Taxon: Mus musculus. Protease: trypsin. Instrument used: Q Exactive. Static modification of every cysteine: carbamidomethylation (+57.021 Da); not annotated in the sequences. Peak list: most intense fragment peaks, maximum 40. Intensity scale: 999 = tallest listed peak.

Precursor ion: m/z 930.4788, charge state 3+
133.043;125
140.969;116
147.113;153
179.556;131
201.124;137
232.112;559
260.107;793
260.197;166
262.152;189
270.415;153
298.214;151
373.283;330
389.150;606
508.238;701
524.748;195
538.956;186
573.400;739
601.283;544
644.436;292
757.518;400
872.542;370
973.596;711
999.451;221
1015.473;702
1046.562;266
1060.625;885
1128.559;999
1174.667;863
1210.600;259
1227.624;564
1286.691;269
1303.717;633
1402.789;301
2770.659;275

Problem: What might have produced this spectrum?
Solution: DDKELQTNALVCVENSTDLASILIK [high, 99%]

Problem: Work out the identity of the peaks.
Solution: 147.113 = y1; 260.197 = y2; 373.283 = y3; 573.400 = y5; 644.436 = y6; 757.518 = y7; 872.542 = y8; 973.596 = y9; 1060.625 = y10; 1174.667 = y11; 1303.717 = y12; 1402.789 = y13; 601.283 = b5; 1015.473 = b9; 508.238 = b9^2; 1128.559 = b10; 1227.624 = b11; 1286.691 = y12-NH3; 1210.600 = b11-NH3; 201.124 = internal-SI; 232.112 = internal-VC-CO; 260.107 = internal-VC; 389.150 = internal-CVE; 133.043 = imm. C(cam)

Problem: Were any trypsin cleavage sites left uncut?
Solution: Cleavage was missed after K3, for a total of 1.

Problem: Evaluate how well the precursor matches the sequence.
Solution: Theoretical m/z 930.4794; mass error -0.7 ppm.